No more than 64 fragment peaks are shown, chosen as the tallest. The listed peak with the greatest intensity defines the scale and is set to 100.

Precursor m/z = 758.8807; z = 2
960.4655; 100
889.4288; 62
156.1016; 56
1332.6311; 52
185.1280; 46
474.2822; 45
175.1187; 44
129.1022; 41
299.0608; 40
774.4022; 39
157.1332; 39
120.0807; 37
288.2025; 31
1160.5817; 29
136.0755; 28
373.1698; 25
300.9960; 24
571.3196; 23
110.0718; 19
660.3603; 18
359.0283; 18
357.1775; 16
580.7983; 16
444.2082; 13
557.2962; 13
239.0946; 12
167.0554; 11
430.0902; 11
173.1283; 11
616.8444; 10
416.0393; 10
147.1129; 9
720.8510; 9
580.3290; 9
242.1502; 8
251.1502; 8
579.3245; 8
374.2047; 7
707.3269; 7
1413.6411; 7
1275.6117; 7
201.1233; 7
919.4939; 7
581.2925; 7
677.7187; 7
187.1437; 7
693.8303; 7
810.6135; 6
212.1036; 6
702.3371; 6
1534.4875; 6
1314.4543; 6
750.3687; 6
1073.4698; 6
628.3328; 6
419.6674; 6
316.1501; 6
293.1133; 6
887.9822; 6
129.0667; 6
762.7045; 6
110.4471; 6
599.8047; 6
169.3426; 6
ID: LAGDK(lac)ADNWWLR
Assignment confidence: 90%
Mods: lactylation on K5
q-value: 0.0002
Measured neutral mass: 1515.747 Da
Residues the ladder does not order: none
What each peak is: 129.07 int. AG, 157.13 a(2), 175.12 y(1), 185.13 b(2), 242.15 b(3), 288.20 y(2), 316.15 int. DK(lac), 357.18 b(4), 373.17 int. GDK(lac), 444.21 int. AGDK(lac), 474.28 y(3), 557.30 b(5), 580.80 y(8)(2+), 628.33 b(6), 660.36 y(4), 693.83 y(11)-17(2+), 702.34 y(11)(2+), 750.37 precursor-17(2+), 774.40 y(5), 889.43 y(6), 960.47 y(7), 1160.58 y(8), 1275.61 y(9), 1332.63 y(10)

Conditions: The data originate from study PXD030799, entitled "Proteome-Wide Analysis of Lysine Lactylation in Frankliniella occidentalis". Sample origin: Frankliniella sp. BIOUG14947-G11. Sample details: material: whole insect; extract: anti-lactyllysine immunoaffinity enrichment. Enzyme used for proteolysis: trypsin. The instrument in this experiment was Q Exactive HF; ions were fragmented by HCD.